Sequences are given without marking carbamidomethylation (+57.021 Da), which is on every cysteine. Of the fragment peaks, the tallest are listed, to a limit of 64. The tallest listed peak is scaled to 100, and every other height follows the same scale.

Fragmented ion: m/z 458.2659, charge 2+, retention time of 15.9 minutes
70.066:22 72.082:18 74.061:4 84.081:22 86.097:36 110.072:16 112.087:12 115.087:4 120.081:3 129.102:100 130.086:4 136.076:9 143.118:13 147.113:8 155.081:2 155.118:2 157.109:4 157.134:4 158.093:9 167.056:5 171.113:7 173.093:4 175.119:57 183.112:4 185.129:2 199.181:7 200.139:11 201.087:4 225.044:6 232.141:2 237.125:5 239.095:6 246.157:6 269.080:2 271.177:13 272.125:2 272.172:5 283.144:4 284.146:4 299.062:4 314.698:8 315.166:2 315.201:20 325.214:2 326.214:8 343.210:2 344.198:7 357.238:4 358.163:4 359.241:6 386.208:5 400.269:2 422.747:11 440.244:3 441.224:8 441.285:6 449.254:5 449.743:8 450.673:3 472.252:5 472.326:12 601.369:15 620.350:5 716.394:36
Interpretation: AKDELIAR
Estimated confidence: secure
Modified residues: none
Molecular formula: C39H70N12O13
Monoisotopic mass: 914.5185 Da
Share of listed intensity explained: 38%
Cleavages seen: 7 of 7
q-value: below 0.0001
Interpreted peaks: 84.081 imm(K-NH3), 86.097 imm(L/I), 112.087 imm(R-NH3), 157.109 y1-H2O, 158.093 y1-NH3, 175.119 y1, 183.112 b2-NH3, 200.139 b2, 246.157 y2, 315.166 b3, 358.163 internal DEL, 359.241 y3, 422.747 y7^2, 472.326 y4, 601.369 y5, 716.394 y6

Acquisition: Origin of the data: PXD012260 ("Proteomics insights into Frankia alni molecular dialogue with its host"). The sample was prepared from Frankia alni ACN14a. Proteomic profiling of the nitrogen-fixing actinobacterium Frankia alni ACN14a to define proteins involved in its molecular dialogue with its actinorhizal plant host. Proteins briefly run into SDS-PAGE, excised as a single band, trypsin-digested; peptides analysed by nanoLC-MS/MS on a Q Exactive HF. Sample conditions: strain: ACN14a. enzyme=trypsin.